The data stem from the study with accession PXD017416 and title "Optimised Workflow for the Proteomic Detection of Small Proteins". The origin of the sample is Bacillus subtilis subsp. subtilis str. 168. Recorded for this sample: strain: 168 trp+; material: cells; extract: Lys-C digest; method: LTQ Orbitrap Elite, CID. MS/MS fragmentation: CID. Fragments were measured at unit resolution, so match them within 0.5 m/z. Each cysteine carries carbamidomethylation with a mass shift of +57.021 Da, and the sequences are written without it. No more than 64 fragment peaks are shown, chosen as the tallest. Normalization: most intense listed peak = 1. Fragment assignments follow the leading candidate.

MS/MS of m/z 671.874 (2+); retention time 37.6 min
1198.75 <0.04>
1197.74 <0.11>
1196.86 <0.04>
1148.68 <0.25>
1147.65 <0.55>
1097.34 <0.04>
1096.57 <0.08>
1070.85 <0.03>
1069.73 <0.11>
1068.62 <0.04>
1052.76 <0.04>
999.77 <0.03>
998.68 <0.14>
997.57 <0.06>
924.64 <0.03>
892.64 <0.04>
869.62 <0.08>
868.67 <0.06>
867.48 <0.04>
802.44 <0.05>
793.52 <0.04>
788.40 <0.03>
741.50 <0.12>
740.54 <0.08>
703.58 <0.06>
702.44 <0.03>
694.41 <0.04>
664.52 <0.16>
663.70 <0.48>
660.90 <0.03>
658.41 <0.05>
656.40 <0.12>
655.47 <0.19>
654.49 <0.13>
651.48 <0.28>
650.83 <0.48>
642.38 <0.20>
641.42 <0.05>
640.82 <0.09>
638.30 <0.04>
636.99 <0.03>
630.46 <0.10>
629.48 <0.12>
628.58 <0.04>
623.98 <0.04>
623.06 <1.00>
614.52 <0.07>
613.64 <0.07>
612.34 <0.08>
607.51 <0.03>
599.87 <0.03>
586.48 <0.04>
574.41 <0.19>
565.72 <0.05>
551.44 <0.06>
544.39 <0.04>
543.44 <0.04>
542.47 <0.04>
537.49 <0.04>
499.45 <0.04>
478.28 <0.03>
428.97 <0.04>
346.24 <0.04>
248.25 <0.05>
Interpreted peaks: y3 (346.24), y6 (702.44), y11^2 (599.87), b5 (542.47), b6 (641.42), b7 (740.54), b8 (868.67), b9 (997.57), b10 (1068.62), precursor-NH3^2 (663.70)
Peptide call: [+43.0058]-TGRAIVVQEAQK (65%)
Observed mass: 1341.733 Da